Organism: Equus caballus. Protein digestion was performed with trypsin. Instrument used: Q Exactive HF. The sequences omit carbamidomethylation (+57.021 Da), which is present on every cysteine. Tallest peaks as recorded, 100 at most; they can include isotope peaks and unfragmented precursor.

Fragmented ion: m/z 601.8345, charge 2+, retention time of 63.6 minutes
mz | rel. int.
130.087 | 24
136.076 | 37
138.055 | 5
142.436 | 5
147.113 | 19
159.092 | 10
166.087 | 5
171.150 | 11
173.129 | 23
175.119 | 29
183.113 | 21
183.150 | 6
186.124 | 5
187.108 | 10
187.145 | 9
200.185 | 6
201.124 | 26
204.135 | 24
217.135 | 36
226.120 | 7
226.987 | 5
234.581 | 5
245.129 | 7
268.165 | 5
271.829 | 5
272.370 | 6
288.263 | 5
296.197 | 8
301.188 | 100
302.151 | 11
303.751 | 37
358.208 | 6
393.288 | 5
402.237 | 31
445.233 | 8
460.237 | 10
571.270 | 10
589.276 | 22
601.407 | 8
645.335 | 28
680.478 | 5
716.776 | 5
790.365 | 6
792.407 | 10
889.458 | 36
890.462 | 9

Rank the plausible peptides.
1. LSLPFGWTPGK, 99%

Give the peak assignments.
130.087 y1-NH3, 147.113 y1, 159.092 imm. W, 173.129 a2, 183.113 b2-H2O, 186.124 y2-H2O, 187.108 y2-NH3, 201.124 b2, 204.135 y2, 217.135 internal PF-CO, 245.129 internal PF, 296.197 b3-H2O, 301.188 y3, 302.151 internal PFG, 402.237 y4, 445.233 y8 2+, 589.276 internal PFGWT, 645.335 y6, 792.407 y7, 889.458 y8, 890.462 y8 isotope

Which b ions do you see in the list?
b2.

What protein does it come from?
Lactoperoxidase (EPX, F6RBT1), residues 179 to 189.

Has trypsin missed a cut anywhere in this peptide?
Count: 0.

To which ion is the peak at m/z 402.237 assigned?
That's y4 at m/z 402.237, in other words the last 4 residues (TPGK), charge 1+.